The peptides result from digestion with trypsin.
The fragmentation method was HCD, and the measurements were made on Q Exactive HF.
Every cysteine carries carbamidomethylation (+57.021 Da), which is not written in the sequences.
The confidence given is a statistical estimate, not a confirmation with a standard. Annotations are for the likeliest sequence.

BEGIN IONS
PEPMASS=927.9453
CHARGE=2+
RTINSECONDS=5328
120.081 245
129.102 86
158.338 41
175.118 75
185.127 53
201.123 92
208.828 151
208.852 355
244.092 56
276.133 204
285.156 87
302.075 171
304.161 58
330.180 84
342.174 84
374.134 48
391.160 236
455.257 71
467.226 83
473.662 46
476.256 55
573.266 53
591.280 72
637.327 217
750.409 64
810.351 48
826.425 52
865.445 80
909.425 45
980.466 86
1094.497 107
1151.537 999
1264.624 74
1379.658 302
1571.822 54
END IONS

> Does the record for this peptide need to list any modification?
None to report.

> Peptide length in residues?
It has 16 residues.

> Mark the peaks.
175.118 (y1 +R) | 304.161 (y2 +E) | 467.226 (y3 +Y) | 637.327 (y5 +GL) | 750.409 (y6 +I) | 865.445 (y7 +D) | 980.466 (y8 +D) | 1094.497 (y9 +N) | 1151.537 (y10 +G) | 1264.624 (y11 +I) | 1379.658 (y12 +D) | 201.123 (b2 +VT) | 476.256 (b4 +FQ) | 591.280 (b5 +D) | 330.180 (b3-H2O) | 573.266 (b5-H2O) | 244.092 (QD internal) | 276.133 (FQ internal) | 285.156 (IGN internal) | 391.160 (FQD internal) | 120.081 (F immonium)

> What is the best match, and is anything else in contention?
VTFQDIGNDDIGLYER
Certainty: 0.99
Next best: nothing close